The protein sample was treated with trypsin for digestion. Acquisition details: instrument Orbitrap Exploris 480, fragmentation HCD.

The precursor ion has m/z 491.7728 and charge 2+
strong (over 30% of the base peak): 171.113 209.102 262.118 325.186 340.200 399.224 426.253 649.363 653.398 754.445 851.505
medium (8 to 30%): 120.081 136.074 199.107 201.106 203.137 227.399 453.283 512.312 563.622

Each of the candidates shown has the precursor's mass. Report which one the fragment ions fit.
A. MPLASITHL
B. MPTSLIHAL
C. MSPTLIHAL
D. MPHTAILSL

B: MPTSLIHAL.

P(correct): 99%
Labelled peaks: internal PT-CO (171.113) | internal PT (199.107) | a(2) (201.106) | y(2) (203.137) | internal HA (209.102) | y(3) (340.200) | internal PTSL (399.224) | y(8)++ (426.253) | y(4) (453.283) | internal PTSLIH (649.363) | y(6) (653.398) | y(7) (754.445) | y(8) (851.505)